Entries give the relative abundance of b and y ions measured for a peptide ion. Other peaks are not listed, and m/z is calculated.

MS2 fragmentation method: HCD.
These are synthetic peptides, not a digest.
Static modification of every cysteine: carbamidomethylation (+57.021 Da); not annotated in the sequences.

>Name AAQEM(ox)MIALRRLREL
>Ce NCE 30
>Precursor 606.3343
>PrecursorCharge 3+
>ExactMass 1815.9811
m/z,int,label
773.931,100,y12 2+
143.081,84,b2
837.961,80,y13 2+
132.102,66,y1
709.410,43,y11 2+
873.479,33,y14 2+
271.140,32,b3
400.183,18,b4
343.719,12,y5 2+

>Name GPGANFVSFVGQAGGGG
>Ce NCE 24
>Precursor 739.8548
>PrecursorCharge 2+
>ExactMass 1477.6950
m/z,int,label
503.221,100,y7
318.141,74,y5
976.489,62,b10
836.390,53,y10
643.320,50,b7
730.352,47,b8
247.104,40,y4
602.289,37,y8
1161.569,35,b12
133.061,26,y2
877.420,25,b9
1232.606,24,b13
749.358,20,y9
446.199,19,y6
190.082,19,y3
1289.627,13,b14
544.251,12,b6
1082.526,11,y12
283.140,10,b4

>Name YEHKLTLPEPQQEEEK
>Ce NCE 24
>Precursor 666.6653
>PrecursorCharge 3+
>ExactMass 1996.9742
m/z,int,label
444.209,100,y7 2+
887.411,100,y7
557.257,91,y9 2+
556.293,67,b9 2+
885.483,38,b7
443.245,34,b7 2+
1113.506,26,y9
1111.578,18,b9
853.441,16,y14 2+
558.267,14,b4
491.771,9,b8 2+
662.299,9,y5
772.399,8,b6
293.113,8,b2
613.799,7,y10 2+
276.155,7,y2
1016.453,7,y8
671.351,7,b5
430.172,7,b3
604.819,5,b10 2+
790.358,5,y6
147.113,5,y1
784.912,4,y13 2+
668.848,4,b11 2+
861.920,4,b14 2+
534.241,3,y4
386.703,2,b6 2+
405.198,2,y3
917.963,2,y15 2+
926.442,1,b15 2+
797.399,1,b13 2+
732.878,1,b12 2+
1440.722,1,y12
720.864,1,y12 2+

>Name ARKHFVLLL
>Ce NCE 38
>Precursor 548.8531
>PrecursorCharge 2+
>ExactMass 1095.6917
m/z,int,label
370.222,100,b6 2+
426.764,99,b7 2+
852.520,68,b7
739.436,63,b6
640.368,50,b5
132.102,47,y1
245.186,46,y2
320.688,34,b5 2+
493.299,31,b4
228.146,13,b2
965.604,10,b8